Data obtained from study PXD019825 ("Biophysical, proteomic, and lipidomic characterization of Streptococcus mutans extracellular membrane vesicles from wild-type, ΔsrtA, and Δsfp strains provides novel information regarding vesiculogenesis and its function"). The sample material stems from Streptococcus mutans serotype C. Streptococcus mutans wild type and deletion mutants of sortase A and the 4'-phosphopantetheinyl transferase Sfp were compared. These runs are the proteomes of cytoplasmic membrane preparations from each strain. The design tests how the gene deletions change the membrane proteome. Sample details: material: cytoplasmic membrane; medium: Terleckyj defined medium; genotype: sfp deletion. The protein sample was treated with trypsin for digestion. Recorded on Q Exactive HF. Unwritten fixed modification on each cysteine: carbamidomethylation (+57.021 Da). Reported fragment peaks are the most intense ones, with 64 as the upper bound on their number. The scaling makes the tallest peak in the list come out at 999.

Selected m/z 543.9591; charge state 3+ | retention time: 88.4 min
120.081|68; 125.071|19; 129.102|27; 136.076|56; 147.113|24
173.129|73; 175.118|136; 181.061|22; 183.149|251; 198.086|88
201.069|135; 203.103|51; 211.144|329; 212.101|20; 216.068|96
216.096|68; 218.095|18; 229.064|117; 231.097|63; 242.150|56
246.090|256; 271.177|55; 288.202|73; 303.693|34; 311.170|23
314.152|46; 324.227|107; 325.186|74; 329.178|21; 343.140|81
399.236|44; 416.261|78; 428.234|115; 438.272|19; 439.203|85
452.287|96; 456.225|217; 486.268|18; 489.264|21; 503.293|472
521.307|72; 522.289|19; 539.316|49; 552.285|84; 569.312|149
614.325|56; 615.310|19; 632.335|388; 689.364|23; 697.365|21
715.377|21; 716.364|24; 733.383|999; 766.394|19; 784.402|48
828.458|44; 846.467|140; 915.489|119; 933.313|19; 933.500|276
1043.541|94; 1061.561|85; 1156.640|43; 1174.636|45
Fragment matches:
y1: 175.118
internal-PL-CO: 183.149
internal-QS-H2O: 198.086
internal-TE-CO: 203.103
internal-PL: 211.144
internal-NP: 212.101
internal-QS: 216.096
a2: 218.095
b2-NH3: 229.064
internal-TE: 231.097
internal-IQ: 242.150
b2: 246.090
y2-NH3: 271.177
y2: 288.202
internal-PLI: 324.227
internal-NPL: 325.186
b3: 343.140
y3-NH3: 399.236
y3: 416.261
a4: 428.234
internal-NPLI: 438.272
b4-NH3: 439.203
internal-PLIQ: 452.287
b4: 456.225
y4-NH3: 486.268
y4: 503.293
internal-PLIQS: 539.316
b5-NH3: 552.285
b5: 569.312
y5-H2O: 614.325
y5-NH3: 615.310
y5: 632.335
b6: 697.365
y6-H2O: 715.377
y6: 733.383
b7-H2O: 766.394
b7: 784.402
y7-H2O: 828.458
y7: 846.467
y8-H2O: 915.489
y8: 933.500
y9-H2O: 1043.541
y9: 1061.561
y10-H2O: 1156.640
y10: 1174.636
Peptide call: MNPLIQSLTESQLR (prob. 0.99)
PTMs: none | Formula: C69H120N20O23S | Calculated mass: 1628.8556 Da | Error: -0.1 ppm | Matched intensity: 87% | Bonds covered: 12 of 13 | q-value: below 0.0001 | Protein: Large ribosomal subunit protein bL19 (rplS, Q8DTP5) | Taxon: Streptococcus mutans | Order taken from the database: M1-N2